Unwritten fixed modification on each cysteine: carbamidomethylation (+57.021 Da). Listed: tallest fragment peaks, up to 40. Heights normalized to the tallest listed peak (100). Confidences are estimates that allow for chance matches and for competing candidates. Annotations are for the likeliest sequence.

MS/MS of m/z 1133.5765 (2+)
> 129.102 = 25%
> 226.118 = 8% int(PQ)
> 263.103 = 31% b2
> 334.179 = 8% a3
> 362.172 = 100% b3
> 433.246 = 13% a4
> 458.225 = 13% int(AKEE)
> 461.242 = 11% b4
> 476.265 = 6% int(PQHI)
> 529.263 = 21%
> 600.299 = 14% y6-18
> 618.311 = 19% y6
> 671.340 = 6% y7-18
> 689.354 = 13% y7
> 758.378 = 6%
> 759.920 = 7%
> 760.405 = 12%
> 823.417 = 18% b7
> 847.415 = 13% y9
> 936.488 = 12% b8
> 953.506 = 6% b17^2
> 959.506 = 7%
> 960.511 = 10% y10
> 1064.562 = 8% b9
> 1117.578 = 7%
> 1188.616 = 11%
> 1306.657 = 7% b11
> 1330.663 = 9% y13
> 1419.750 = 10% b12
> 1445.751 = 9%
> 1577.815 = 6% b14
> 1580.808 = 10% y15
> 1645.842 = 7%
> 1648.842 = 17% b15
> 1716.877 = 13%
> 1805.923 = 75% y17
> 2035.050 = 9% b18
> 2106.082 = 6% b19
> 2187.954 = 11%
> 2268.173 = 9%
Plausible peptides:
1. FDVVPQHIQNQLSAAKEEAAA (very strong)
Mods: none
Formula: C99H156N28O33
Calculated monoisotopic mass: 2265.1390 Da
Error: -0.2 ppm
Matched intensity: 76%
Bonds covered: 14 of 20
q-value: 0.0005
Protein: Elongation factor G, chloroplastic (LOC100820968, A0A0Q3E7E5)
Residues: 748-768
Order taken from the database: F1-D2, P5-Q6, N10-Q11, S13-A14, K16-E17

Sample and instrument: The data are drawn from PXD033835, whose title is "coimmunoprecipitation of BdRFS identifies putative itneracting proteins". Taxonomy: Brachypodium distachyon. Sample conditions: material: leaf; health: healthy; extract: co-immunoprecipitation eluate, in-gel trypsin digest. The digest was prepared with trypsin. Instrument for these spectra: Q Exactive HF. These are deconvoluted peaks, so an ion of higher charge, the precursor included, can appear at its 1+ m/z.